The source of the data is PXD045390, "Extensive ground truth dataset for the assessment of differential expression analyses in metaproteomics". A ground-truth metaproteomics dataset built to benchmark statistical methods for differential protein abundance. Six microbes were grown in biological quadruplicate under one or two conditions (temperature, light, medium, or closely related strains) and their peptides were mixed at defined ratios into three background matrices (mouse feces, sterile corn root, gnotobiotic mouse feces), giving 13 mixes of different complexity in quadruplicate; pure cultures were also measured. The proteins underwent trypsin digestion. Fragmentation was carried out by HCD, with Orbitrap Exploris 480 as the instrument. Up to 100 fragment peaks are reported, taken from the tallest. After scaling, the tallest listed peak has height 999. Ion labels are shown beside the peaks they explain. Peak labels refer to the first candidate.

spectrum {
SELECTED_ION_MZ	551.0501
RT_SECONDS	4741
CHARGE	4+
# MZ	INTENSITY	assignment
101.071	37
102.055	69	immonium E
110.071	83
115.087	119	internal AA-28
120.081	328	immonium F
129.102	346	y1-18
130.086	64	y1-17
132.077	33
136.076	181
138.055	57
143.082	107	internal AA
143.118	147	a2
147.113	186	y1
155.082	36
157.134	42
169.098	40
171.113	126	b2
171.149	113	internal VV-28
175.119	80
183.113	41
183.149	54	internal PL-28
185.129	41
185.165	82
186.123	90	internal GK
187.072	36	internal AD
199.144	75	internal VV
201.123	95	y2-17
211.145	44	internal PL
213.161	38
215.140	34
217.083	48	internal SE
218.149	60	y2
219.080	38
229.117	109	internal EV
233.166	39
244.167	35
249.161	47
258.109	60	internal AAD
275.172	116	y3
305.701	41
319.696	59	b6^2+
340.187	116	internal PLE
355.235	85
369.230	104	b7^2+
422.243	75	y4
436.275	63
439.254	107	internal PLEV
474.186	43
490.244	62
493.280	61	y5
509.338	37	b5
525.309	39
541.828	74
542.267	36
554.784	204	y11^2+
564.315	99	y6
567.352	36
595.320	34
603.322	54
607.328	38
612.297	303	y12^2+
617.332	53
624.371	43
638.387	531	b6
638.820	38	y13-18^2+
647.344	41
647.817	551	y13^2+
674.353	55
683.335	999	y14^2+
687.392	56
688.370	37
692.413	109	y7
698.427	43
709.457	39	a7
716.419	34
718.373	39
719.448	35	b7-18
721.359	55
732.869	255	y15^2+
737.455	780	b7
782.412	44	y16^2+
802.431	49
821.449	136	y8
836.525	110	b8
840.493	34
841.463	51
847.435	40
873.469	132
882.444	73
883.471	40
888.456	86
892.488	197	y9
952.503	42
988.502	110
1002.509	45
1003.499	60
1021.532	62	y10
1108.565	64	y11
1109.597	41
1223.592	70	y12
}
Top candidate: LGKPLEVVAADSEAEKAAFGAK
Posterior probability: 99%
Modifications: none
Chemical formula: C98H161N25O32
Calculated monoisotopic mass: 2200.1739 Da
Mass error: -1.2 ppm
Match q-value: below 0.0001
Observed mass: 2200.171 Da
Residues whose order the peaks leave open: L1-G2, K3-L5